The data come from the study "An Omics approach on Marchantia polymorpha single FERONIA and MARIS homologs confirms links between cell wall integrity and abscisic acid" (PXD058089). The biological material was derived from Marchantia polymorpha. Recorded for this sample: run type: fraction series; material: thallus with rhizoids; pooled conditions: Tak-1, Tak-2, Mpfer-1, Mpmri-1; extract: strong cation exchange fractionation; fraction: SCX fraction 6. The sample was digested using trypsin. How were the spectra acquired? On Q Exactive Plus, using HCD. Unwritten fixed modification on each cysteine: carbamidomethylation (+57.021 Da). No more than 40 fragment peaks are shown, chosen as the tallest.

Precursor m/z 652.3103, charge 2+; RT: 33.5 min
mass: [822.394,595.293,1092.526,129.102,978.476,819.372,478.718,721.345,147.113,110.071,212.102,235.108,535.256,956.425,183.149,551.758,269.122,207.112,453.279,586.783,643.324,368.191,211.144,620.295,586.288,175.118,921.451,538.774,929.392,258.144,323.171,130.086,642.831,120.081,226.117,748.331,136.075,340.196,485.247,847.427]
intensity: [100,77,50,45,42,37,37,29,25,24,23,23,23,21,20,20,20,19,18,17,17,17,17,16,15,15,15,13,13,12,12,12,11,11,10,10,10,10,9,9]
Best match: AYLHAEEDVEK
Estimated probability: 99%
PTMs: none
Calculated mass: 1302.6092 Da
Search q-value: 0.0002
Measured neutral mass: 1302.606 Da
Order not fixed by the main ion series: A1-Y2, E6-D8, V9-E10
Annotation: 110.07 [imm(H)]; 129.10 [y1-H2O]; 130.09 [y1-NH3]; 136.08 [imm(Y)]; 147.11 [y1]; 207.11 [a2]; 235.11 [b2]; 258.14 [y2-H2O]; 478.72 [y8++]; 485.25 [b4]; 535.26 [y9++]; 748.33 [y6]; 819.37 [y7]; 929.39 [b8]; 956.43 [y8]
Another precursor seems to contribute: LPNGVTTSEQTR (2+), giving 175.12 [y1]; 211.14 [b2]; 620.30 [y5]; 721.35 [y6]; 822.39 [y7]; 978.48 [y9]; 1092.53 [y10]